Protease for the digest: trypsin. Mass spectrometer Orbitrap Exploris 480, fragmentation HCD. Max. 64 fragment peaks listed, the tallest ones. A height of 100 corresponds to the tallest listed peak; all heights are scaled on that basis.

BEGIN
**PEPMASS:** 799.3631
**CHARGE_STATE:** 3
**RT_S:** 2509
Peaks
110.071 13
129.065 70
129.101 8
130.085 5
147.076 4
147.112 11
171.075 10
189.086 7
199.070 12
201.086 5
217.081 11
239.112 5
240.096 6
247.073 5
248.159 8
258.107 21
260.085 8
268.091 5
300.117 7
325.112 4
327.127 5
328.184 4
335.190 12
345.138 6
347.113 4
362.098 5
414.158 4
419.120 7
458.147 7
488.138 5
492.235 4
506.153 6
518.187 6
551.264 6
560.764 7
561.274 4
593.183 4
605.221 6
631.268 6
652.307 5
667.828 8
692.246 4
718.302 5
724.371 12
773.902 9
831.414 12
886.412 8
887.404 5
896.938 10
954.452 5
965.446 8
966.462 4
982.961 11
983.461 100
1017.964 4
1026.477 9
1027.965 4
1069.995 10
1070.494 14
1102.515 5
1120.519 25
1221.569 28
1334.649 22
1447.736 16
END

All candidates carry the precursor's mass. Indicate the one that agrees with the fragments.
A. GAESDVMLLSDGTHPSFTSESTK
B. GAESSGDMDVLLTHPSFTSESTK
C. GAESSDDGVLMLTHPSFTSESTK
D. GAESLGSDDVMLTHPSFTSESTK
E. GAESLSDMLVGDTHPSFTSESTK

Option B.

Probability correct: 99%
Fragment assignments: 110.071: H immonium, 129.065: b2, 129.101: y1-H2O, 130.085: y1-NH3, 147.112: y1, 171.075: internal-TS-H2O, 189.086: internal-TS, 199.070: internal-ES-H2O, 201.086: internal-AE, 217.081: internal-ES, 239.112: internal-TH, 240.096: b3-H2O, 247.073: internal-DM, 248.159: y2, 258.107: b3, 260.085: internal-SGD, 327.127: b4-H2O, 328.184: internal-DVL, 335.190: y3, 345.138: b4, 362.098: internal-DMD, 414.158: b5-H2O, 419.120: internal-GDMD, 492.235: y9^2+, 551.264: y5, 560.764: y10^2+, 652.307: y6, 667.828: y12^2+, 724.371: y13^2+, 773.902: y14^2+, 831.414: y15^2+, 886.412: y8, 896.938: y16^2+, 954.452: y17^2+, 965.446: y9-H2O, 982.961: y18^2+, 983.461: y9, 1017.964: y19-NH3^2+, 1026.477: y19^2+, 1069.995: y20^2+, 1070.494: y20^2+ isotope, 1102.515: y10-H2O, 1120.519: y10, 1221.569: y11, 1334.649: y12, 1447.736: y13